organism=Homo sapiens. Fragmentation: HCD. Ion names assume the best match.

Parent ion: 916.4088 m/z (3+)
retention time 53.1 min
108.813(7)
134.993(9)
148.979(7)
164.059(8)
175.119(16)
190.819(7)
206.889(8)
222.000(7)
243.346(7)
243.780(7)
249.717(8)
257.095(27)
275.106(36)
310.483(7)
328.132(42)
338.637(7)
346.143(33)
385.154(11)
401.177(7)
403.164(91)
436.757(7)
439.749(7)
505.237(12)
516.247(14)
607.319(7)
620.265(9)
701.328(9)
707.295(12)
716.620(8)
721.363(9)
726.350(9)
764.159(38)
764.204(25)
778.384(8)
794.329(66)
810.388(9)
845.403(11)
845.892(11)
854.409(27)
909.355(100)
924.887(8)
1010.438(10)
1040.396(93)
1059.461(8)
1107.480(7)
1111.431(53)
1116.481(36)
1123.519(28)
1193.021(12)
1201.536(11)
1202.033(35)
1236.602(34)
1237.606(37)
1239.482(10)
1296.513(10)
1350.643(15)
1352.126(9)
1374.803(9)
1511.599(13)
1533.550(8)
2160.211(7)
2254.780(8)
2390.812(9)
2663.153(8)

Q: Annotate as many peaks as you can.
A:
  175.119 y1
  505.237 y4
  620.265 y5
  707.295 y6
  794.329 y7
  909.355 y8
  1040.396 y9
  1111.431 y10
  1239.482 y11
  1296.513 y12
  1511.599 y14
  1059.461 y20(2+)
  1116.481 y21(2+)
  1201.536 y23(2+)
  275.106 b2
  346.143 b3
  403.164 b4
  516.247 b5
  701.328 b7
  1010.438 b10
  1123.519 b11
  1236.602 b12
  1350.643 b13
  726.350 b14(2+)
  854.409 b17(2+)
  1107.480 y21-18(2+)
  1193.021 y23-17(2+)
  257.095 b2-18
  328.132 b3-18
  385.154 b4-18
  845.403 b17-18(2+)
  845.892 b17-17(2+)
  401.177 int(NTGQ)
  1237.606 b12 13C

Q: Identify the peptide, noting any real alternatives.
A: [Acetyl]-MTAGINADGHLINTGQAMDSSDNSER (confidence 0.99)

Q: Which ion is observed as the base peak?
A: m/z 909.355, ion y8, the last 8 residues (DSSDNSER), charge 1+.

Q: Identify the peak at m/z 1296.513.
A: mz=1296.513; ion=y12; description=the last 12 residues (GQAMDSSDNSER), charge 1+

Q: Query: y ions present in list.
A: y1, y4, y5, y6, y7, y8, y9, y10, y11, y12, y14, y20, y21 and y23.